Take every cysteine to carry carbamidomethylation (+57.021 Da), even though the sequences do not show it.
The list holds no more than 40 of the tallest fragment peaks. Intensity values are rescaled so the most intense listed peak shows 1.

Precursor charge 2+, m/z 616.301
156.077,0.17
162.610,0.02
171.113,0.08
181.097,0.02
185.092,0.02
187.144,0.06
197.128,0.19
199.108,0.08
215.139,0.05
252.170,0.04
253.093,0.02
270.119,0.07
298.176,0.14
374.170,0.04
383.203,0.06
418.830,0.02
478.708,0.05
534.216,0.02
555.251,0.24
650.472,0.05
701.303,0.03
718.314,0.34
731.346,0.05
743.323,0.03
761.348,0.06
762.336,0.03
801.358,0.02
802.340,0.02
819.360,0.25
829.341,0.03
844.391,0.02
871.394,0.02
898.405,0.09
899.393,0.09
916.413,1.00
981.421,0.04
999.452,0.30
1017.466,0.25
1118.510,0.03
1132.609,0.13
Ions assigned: y(1) = 156.077, y(2) = 270.119, y(3) = 383.203, y(5) = 555.251, y(6) = 718.314, y(7) = 819.360, y(8) = 916.413, y(9) = 1017.466, y(10) = 1118.510, b(2) = 215.139, y(2)-NH3 = 253.093, y(7)-H2O = 801.358, y(7)-NH3 = 802.340, y(8)-H2O = 898.405, y(8)-NH3 = 899.393, y(9)-H2O = 999.452, b(2)-H2O = 197.128, b(3)-H2O = 298.176, a(2) = 187.144, int. TP-CO = 171.113, int. TP-H2O = 181.097, int. TP = 199.108, int. PTYGD = 534.216
ID: LTTPTYGDLNH (99%)
Molecular formula: C54H82N14O19
Calculated monoisotopic mass: 1230.5881 Da
Observed mass: 1230.587 Da
Termini: one end was not made by the enzyme
Order not shown by the fragments: G7-D8

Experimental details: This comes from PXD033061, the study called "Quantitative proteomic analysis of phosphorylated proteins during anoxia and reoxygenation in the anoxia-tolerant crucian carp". The origin of the sample is Carassius carassius. Experimental condition: material: brain; extract: phosphopeptides (TiO2 enrichment). Cleavage enzyme: trypsin. Instrument = Q Exactive.